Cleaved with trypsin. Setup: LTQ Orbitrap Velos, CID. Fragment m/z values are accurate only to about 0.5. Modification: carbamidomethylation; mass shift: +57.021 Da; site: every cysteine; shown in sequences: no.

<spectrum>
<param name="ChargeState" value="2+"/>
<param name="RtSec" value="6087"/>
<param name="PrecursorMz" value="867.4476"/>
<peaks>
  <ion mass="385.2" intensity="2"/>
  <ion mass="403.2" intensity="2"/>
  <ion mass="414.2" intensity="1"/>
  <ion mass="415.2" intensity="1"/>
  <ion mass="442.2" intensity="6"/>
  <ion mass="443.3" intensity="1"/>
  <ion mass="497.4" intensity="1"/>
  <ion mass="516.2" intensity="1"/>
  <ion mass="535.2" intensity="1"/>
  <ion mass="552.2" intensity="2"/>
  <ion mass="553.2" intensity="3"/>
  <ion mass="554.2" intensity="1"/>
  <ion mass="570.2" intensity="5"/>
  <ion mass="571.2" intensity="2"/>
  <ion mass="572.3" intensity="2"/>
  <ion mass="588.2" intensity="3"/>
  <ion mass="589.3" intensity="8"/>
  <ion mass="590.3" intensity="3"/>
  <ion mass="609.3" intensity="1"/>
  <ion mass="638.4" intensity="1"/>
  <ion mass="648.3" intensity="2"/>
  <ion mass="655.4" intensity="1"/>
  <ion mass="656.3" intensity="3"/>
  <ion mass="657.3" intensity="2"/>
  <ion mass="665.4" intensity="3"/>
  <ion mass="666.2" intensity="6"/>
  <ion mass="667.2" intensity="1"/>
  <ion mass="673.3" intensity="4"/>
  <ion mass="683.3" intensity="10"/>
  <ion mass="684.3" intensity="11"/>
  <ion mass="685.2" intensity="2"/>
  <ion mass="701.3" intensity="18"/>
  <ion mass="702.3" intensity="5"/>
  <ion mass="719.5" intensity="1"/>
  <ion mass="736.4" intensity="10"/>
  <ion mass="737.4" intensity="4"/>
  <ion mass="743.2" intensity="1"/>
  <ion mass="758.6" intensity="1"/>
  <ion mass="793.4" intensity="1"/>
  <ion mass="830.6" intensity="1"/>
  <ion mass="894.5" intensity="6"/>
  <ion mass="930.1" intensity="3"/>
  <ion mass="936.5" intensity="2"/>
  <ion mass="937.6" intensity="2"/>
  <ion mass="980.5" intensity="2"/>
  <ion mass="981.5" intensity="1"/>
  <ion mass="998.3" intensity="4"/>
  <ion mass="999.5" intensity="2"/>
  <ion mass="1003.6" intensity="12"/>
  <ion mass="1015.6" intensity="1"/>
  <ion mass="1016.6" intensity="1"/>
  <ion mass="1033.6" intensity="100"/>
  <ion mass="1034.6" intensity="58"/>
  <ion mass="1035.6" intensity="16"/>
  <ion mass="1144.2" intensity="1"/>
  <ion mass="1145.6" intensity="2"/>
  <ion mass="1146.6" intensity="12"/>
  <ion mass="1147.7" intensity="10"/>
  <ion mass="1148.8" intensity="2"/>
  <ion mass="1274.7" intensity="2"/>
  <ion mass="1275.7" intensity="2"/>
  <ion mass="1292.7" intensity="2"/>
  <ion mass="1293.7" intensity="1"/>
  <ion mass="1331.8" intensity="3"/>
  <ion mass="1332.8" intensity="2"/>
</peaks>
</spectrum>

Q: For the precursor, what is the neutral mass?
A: Multiplying (m/z − 1.00728) by 2 gives a neutral mass of 1732.881 Da.

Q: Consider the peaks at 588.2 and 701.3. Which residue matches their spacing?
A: The residue matching the gap of 113.1 is leucine or isoleucine (L/I), residue mass 113.1.

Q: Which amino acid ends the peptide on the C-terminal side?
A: Arginine (R).

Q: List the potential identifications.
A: TGEDGQIPSLFFGPLR - secure, 99%

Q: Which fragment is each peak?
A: 442.2 = y(4), 589.3 = y(5), 736.4 = y(6), 1033.6 = y(9), 1146.6 = y(10), 1331.8 = y(12), 588.2 = b(6), 701.3 = b(7), 1145.6 = b(11), 1292.7 = b(12), 570.2 = b(6)-18, 683.3 = b(7)-18, 684.3 = b(7)-17, 980.5 = b(10)-18, 673.3 = a(7), 443.3 = y(4) iso1, 590.3 = y(5) iso1, 685.2 = b(7)-17 iso1, 702.3 = b(7) iso1, 737.4 = y(6) iso1, 1034.6 = y(9) iso1, 1147.7 = y(10) iso1, 1293.7 = b(12) iso1, 1332.8 = y(12) iso1

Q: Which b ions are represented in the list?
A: b6, b7, b11 and b12.

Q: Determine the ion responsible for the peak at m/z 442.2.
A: m/z 442.2 is labelled y(4), which refers to the last 4 residues (GPLR), charge 1+.

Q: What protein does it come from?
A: ABC transporter permease (dppB_2, A0A223MB07, Mesomycoplasma hyopneumoniae), residues 88 to 103.